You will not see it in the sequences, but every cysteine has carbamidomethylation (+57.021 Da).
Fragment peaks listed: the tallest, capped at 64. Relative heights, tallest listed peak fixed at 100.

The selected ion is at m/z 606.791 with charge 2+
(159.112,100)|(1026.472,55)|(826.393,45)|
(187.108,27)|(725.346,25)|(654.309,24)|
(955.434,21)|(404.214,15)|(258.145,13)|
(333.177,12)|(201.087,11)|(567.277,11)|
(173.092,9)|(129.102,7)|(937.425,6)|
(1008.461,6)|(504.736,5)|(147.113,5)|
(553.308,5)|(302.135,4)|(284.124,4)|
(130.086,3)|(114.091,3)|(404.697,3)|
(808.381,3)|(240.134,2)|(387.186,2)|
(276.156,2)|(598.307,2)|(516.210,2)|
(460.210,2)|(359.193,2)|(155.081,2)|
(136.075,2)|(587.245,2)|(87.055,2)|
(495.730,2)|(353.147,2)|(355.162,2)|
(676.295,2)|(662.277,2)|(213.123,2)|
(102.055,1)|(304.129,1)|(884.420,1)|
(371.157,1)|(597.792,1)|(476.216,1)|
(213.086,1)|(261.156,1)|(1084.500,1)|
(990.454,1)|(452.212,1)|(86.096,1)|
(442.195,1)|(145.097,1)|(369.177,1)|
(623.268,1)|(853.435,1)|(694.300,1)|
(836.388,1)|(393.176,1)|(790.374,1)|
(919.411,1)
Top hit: SVAETASYAGEK, firm
Mods: none
Share of listed intensity explained: 90%
Cleavages seen: 10 of 11
Organism: Pisum sativum
Residues the ladder does not order: S1-V2
Peaks accounted for: immonium E (102.06) | y1-H2O+ (129.10) | y1-NH3+ (130.09) | immonium Y (136.08) | int(TA-CO) (145.10) | y1+ (147.11) | int(TA-H2O) (155.08) | a2+ (159.11) | int(TA) (173.09) | b2+ (187.11) | int(AE) (201.09) | b3-H2O+ (240.13) | b3+ (258.15) | y2+ (276.16) | int(AET-H2O) (284.12) | int(AET) (302.14) | y3+ (333.18) | a4+ (359.19) | b4-H2O+ (369.18) | b4+ (387.19) | int(ASYA) (393.18) | y4+ (404.21) | y8-H2O++ (404.70) | y10-H2O++ (504.74) | y5+ (567.28) | y6+ (654.31) | y7+ (725.35) | y8-H2O+ (808.38) | y8+ (826.39) | b10-H2O+ (919.41) | b10+ (937.43) | y9+ (955.43) | y10-H2O+ (1008.46) | y10+ (1026.47)

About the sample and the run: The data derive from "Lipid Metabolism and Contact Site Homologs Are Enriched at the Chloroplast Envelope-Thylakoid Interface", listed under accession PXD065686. The sample is from Lathyrus oleraceus. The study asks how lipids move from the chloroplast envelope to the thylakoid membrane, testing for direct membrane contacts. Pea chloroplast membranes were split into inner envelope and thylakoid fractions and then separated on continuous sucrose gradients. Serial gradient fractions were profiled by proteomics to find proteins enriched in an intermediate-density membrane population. Sample conditions: material: chloroplast membrane fraction; extract: sucrose gradient membrane fraction, in-gel tryptic digest. Peptides were generated by digestion with trypsin. Instrument used: Orbitrap Eclipse.